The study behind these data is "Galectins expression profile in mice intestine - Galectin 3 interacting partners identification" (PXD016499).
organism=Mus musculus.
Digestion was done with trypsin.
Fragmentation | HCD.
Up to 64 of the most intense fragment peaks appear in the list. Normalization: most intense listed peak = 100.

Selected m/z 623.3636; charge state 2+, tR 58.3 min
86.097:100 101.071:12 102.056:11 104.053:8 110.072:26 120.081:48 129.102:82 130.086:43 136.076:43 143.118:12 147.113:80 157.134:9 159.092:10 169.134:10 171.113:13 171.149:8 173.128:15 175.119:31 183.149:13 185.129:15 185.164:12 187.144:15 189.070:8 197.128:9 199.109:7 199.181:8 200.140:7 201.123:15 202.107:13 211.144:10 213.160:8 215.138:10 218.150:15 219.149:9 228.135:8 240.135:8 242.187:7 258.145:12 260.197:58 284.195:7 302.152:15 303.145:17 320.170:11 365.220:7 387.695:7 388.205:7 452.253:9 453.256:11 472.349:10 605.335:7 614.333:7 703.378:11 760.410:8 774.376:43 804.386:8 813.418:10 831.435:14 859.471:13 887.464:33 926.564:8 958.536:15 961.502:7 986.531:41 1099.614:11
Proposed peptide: YRPELDLVLK [99%]
PTMs: none
Elemental formula: C58H96N14O16
Monoisotopic mass: 1244.7129 Da
Error: -0.2 ppm
Precursor neutral mass: 1244.713 Da
Fragment assignments: 147.113 = y1, 260.197 = y2, 472.349 = y4, 926.564 = y8, 320.170 = b2, 774.376 = b6, 387.695 = b6^2, 887.464 = b7, 986.531 = b8, 1099.614 = b9, 129.102 = y1-H2O, 130.086 = y1-NH3, 242.187 = y2-H2O, 303.145 = b2-NH3, 859.471 = a7, 958.536 = a8, 185.164 = internal LV-CO, 213.160 = internal LV, 86.097 = L/I immonium, 102.056 = E immonium, 136.076 = Y immonium